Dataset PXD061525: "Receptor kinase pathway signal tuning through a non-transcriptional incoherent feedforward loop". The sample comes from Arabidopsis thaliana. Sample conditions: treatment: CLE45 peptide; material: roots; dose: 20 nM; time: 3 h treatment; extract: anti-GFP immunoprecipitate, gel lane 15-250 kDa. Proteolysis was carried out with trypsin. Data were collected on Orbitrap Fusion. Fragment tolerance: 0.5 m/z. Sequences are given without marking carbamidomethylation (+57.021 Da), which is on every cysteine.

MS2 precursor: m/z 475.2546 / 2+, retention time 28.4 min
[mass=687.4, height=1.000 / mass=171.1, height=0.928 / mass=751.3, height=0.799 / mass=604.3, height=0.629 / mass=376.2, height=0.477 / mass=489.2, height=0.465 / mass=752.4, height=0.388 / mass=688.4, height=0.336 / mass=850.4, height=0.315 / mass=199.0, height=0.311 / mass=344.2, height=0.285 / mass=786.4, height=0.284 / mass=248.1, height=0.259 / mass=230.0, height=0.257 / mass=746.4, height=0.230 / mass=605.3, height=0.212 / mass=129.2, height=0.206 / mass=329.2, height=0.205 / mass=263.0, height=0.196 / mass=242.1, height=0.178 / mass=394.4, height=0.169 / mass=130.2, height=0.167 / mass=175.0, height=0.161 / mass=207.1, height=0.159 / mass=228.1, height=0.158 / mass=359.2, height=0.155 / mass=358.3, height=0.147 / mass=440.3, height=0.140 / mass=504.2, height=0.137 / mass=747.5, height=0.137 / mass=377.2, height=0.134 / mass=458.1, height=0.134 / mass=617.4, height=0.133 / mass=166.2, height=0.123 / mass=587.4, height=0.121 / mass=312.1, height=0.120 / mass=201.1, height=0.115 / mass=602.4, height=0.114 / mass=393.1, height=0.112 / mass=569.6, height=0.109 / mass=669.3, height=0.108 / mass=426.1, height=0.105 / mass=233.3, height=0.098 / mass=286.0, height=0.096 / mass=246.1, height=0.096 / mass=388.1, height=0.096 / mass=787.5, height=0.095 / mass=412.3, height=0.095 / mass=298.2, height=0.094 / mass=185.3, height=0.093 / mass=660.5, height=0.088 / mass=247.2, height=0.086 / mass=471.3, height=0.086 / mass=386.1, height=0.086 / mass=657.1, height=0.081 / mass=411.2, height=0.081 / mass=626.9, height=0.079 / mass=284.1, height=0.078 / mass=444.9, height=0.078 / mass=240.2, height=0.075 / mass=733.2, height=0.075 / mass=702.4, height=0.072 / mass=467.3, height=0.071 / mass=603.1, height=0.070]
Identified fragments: y2 +TK at 248.1, y3 +Q at 376.2, y4 +L at 489.2, y5 +D at 604.3, y6 +M[Oxidation] at 751.3, y7 +V at 850.4, b2 +VV at 199.0, b6 at 702.4, y3-NH3 at 359.2, y4-H2O at 471.3, a2 at 171.1, y3 isotope at 377.2, y5 isotope at 605.3, y6 isotope at 752.4
First choice: VVM[Oxidation]DLQTK
ID confidence: 0.99
Modified residues: oxidation on M3 | Elemental formula: C40H72N10O14S | Monoisotopic mass: 948.4950 Da | Bonds covered: 6 of 7 | Order not shown by the fragments: T7-K8